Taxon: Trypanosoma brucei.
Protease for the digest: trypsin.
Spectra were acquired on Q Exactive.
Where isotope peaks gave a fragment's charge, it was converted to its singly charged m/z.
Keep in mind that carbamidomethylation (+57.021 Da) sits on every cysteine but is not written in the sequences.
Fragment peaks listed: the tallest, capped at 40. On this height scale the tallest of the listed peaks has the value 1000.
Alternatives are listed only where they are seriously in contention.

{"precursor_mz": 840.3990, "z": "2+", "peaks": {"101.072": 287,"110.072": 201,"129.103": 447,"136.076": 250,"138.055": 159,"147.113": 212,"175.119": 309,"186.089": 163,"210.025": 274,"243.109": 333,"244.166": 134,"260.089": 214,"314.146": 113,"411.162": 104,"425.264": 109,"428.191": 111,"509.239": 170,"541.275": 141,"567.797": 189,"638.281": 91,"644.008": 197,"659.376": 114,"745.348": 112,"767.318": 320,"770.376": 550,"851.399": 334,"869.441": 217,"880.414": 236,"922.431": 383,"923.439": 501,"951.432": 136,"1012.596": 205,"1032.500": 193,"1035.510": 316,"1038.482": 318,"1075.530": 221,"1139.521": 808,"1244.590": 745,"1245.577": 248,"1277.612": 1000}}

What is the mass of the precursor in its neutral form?
1678.783 Da, from (m/z − 1.00728) × 2.

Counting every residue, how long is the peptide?
Number of residues: 15.

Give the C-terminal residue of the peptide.
K (lysine).

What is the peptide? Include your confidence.
ANQNLTSAIEEM(+15.99)NTK
Match confidence: 0.99
Alternative assignments: none close

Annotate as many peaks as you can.
147.113  y1 +K
509.239  y4 +M(+15.99)NT
638.281  y5 +E
767.318  y6 +E
880.414  y7 +I
951.432  y8 +A
1038.482  y9 +S
1139.521  y10 +T
186.089  b2 +AN
314.146  b3 +Q
428.191  b4 +N
541.275  b5 +L
129.103  y1-H2O
1075.530  y10-CH4SO
411.162  b4-NH3
101.072  imm(Q)

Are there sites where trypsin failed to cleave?
No.